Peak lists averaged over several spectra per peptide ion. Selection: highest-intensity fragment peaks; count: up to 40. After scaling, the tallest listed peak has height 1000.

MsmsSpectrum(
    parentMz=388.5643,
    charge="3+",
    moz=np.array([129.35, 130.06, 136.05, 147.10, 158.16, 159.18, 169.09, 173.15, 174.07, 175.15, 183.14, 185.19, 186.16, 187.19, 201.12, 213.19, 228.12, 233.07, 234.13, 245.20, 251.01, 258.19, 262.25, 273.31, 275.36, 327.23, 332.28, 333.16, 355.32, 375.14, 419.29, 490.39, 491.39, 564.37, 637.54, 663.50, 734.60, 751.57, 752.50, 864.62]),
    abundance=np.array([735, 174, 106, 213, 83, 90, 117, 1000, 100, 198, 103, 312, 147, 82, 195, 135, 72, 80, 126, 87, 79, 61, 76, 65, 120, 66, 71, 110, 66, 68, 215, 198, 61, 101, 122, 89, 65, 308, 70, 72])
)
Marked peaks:
147.10	y1
275.36	y2
332.28	y3
419.29	y4
490.39	y5
637.54	y6
751.57	y7
864.62	y8
201.12	b2
258.19	y2-NH3
183.14	b2-H2O
173.15	a2
491.39	y5+i
752.50	y7+i
ID: SLVLNFASGKK, probability 99%
PTMs: none; Backbone bonds with an ion: 9 of 10

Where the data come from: This sample is of Zea mays origin. Fragmentation = HCD. Expect fragment mass errors of up to 0.5 m/z.